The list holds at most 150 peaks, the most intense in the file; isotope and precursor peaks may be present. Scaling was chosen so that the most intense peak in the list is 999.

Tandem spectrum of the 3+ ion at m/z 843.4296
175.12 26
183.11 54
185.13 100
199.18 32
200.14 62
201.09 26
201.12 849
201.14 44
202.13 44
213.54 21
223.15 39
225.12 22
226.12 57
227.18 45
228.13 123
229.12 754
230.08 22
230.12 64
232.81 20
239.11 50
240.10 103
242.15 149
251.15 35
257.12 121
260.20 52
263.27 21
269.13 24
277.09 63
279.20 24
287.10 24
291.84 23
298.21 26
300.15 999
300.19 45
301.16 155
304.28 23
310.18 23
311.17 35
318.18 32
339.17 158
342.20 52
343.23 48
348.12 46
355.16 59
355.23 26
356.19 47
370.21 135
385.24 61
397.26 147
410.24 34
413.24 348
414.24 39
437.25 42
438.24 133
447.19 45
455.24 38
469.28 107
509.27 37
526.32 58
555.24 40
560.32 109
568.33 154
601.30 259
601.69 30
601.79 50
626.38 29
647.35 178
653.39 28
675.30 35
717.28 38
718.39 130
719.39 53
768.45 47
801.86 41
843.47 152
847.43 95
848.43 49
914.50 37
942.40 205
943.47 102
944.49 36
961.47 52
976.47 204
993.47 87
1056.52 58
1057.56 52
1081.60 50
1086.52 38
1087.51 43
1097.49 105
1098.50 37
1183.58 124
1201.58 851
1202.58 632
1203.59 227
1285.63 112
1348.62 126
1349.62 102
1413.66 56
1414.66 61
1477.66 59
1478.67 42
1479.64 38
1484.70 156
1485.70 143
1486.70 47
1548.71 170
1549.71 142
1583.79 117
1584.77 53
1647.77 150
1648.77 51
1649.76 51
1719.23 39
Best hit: DIALLQQVVAEM(ox)PQEEASYHIK
Est. probability: 0.99
Calculated mass: 2527.2628 Da
Precursor error: +1.6 ppm
Matched intensity: 77%
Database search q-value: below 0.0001
Order not shown by the fragments: D1-I2, Q6-V8, P13-Q14, I21-K22
Peaks accounted for: y(2) (260.20) | y(3) (397.26) | y(4) (560.32) | y(5) (647.35) | y(6) (718.39) | y(7) (847.43) | y(8) (976.47) | y(10) (1201.58) | y(10) 2+ (601.30) | y(11) (1348.62) | y(12) (1477.66) | y(13) (1548.71) | y(14) (1647.77) | b(2) (229.12) | b(3) (300.15) | b(4) (413.24) | b(5) (526.32) | y(9)-H2O (1086.52) | y(9)-NH3 (1087.51) | y(10)-H2O (1183.58) | y(12)-CH4SO (1413.66) | y(13)-CH4SO (1484.70) | y(17)-NH3 2+ (993.47) | a(2) (201.12) | a(4) (385.24) | IA internal (185.13) | LL-CO internal (199.18) | QV-CO internal (200.14) | AE internal (201.09) | HI-CO internal (223.15) | PQ internal (226.12) | LL internal (227.18) | QV internal (228.13) | LQ internal (242.15) | HI internal (251.15) | QQ internal (257.12) | EM(ox) internal (277.09) | IAL internal (298.21) | AEM(ox) internal (348.12) | PQE internal (355.16) | LLQ internal (355.23) | QQV internal (356.19) | LQQ internal (370.21) | VAEM(ox) internal (447.19) | LQQV internal (469.28) | PQEEA internal (555.24) | a(2) isotope (202.13) | b(2) isotope (230.12) | b(3) isotope (301.16) | b(4) isotope (414.24) | y(10) 2+ isotope (601.79) | y(6) isotope (719.39) | y(7) isotope (848.43) | y(10) isotope (1202.58) | y(10) 2nd isotope (1203.59) | y(11) isotope (1349.62) | y(12)-CH4SO isotope (1414.66) | y(12) isotope (1478.67) | y(13)-CH4SO isotope (1485.70) | y(13)-CH4SO 2nd isotope (1486.70) | y(13) isotope (1549.71) | y(14) isotope (1648.77) | y(14) 2nd isotope (1649.76)

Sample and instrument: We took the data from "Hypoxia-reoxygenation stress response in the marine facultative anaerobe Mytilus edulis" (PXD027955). The specimen is from Mytilus edulis. Conditions of this sample: material: digestive gland mitochondria; extract: phosphoprotein enrichment; treatment: normoxic control. Enzyme: trypsin. The measurements were made on Q Exactive.